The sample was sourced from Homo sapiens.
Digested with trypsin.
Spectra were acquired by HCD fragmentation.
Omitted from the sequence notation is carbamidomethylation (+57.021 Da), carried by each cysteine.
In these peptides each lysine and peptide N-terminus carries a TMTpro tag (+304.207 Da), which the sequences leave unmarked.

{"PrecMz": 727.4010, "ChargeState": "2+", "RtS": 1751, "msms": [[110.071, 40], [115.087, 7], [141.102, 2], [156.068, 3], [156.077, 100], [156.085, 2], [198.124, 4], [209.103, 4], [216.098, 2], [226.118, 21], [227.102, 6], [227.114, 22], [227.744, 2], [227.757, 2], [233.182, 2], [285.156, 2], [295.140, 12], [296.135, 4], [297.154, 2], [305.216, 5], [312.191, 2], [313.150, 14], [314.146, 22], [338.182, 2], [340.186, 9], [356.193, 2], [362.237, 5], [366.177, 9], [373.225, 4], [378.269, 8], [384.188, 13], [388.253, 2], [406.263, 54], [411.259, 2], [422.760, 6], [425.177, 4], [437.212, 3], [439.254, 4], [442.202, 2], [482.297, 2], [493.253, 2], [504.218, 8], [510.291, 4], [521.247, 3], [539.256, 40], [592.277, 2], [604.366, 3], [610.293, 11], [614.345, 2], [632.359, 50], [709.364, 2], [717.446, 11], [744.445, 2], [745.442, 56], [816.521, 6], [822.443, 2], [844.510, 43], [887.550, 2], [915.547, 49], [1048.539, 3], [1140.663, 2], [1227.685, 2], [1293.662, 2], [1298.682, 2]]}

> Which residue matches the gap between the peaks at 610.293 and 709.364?
The residue mass of valine (V) is 99.068, which matches the gap of 99.071.

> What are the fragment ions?
  110.07 immonium H
  156.08 y1
  198.12 internal PQ-CO
  209.10 y2-H2O
  216.10 internal QS
  226.12 internal PQ
  227.10 internal PE
  227.11 y2
  295.14 internal PQS-H2O
  296.14 y3-H2O
  297.15 internal APQ
  305.22 whole tag
  313.15 internal PQS
  314.15 y3
  340.19 internal PEI
  378.27 a1
  384.19 internal APQS
  406.26 b1
  425.18 y4-NH3
  439.25 internal PEIV
  442.20 y4
  510.29 internal PEIVA
  521.25 y5-H2O
  539.26 y5
  592.28 y6-H2O
  604.37 a3
  610.29 y6
  614.35 b3-H2O
  632.36 b3
  709.36 y7
  717.45 a4
  745.44 b4
  822.44 y8
  844.51 b5
  887.55 a6
  915.55 b6
  1048.54 y10
  1140.66 b8
  1227.69 b9

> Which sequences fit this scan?
TPEIVAPQSAH
How sure: confident
Alternatives: nothing close

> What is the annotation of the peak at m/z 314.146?
The peak at m/z 314.146 is the ion y3, which here means the last 3 residues (SAH), charge 1+.

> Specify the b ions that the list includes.
b1, b3, b4, b5, b6, b8 and b9.

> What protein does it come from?
Sphingosine-1-phosphate lyase 1 (SGPL1, O95470), residues 232 to 242.